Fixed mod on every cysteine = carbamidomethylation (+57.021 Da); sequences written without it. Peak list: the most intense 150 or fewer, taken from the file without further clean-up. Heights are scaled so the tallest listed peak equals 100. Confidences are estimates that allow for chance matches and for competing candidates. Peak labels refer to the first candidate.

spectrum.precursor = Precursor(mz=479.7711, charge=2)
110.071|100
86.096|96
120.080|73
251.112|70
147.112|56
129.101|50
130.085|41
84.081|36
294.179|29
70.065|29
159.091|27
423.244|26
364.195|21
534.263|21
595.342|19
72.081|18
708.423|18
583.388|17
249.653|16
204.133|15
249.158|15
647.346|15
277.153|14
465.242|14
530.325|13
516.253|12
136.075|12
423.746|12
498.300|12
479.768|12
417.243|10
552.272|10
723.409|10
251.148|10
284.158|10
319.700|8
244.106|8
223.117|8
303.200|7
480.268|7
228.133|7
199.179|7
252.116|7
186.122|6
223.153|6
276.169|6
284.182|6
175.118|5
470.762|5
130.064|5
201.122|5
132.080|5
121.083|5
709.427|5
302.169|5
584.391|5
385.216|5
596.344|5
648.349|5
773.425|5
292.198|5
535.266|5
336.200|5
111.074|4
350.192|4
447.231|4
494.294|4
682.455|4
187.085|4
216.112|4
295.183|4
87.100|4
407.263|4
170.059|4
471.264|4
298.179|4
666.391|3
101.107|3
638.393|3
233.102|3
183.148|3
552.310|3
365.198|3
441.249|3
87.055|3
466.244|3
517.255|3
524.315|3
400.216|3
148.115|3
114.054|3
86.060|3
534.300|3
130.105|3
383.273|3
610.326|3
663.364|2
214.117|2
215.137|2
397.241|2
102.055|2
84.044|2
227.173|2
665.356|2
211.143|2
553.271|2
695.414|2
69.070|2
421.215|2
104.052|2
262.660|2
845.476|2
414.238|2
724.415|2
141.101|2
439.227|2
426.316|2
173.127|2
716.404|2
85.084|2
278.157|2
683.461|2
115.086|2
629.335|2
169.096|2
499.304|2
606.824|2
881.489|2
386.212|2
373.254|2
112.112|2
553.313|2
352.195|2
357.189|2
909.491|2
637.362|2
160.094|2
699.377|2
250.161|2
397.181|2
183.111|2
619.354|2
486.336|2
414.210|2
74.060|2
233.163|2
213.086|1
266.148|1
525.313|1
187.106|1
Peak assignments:
110.07	H immonium
86.10	L/I immonium
120.08	F immonium
251.11	b2
147.11	y1
129.10	y1-H2O
130.09	y1-NH3
84.08	K-NH3 immonium
294.18	y2
423.24	y7++
364.20	b3
534.26	b5-H2O
595.34	y5
708.42	y6
647.35	b6-H2O
277.15	y2-NH3
465.24	b4
423.75	y7++ isotope
479.77	p++
552.27	b5
251.15	int(HL)
284.16	int(LTS-H2O)
223.12	a2
480.27	p++ isotope
252.12	b2 isotope
223.15	int(HL-CO)
276.17	y2-H2O
470.76	p-H2O++
201.12	int(SL)
121.08	F immonium isotope
709.43	y6 isotope
302.17	int(LTS)
596.34	y5 isotope
648.35	b6-H2O isotope
535.27	b5-H2O isotope
336.20	a3
111.07	H immonium isotope
447.23	b4-H2O
494.29	y4
295.18	y2 isotope
87.10	L/I immonium isotope
407.26	y3
471.26	p-H2O++ isotope
101.11	K immonium
233.10	b2-H2O
365.20	b3 isotope
466.24	b4 isotope
148.12	y1 isotope
114.05	b1
86.06	a1
130.11	y1-H2O isotope
215.14	int(LT)
665.36	b6
553.27	b5 isotope
845.48	y7
414.24	y7-H2O++
439.23	int(HLTS)
173.13	int(SL-CO)
85.08	K-NH3 immonium isotope
278.16	y2-NH3 isotope
352.20	int(HLT)
637.36	a6
183.11	int(SL-H2O)
74.06	T immonium
Rank 1: (ac)-AHLTSLFK
Assignment confidence: 99%
Modifications: acetylation on the N-terminus; Calculated monoisotopic mass: 957.5284 Da; Precursor error: -0.8 ppm; Share of listed intensity explained: 68%; Cleavages seen: 7 of 7; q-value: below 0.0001; Protein match: Cytosolic non-specific dipeptidase (CNDP2, A0A671W6L7); Position in protein: 2-9; Organism: Sparus aurata; Order not shown by the fragments: none
Probably mixed in: IIRDPAGWLNVGK [z=3] - y2 204.13, b2 227.17, y3 303.20, b3 383.27, y4 417.24, b4 498.30, y5 530.33, b6 666.39, y6 716.40, b7 723.41, y7 773.43, b8 909.49

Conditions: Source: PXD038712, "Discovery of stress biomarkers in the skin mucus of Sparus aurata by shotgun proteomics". Sampled organism(s): Sparus aurata. The peptides come from proteins digested with trypsin. The measurements were made on Q Exactive.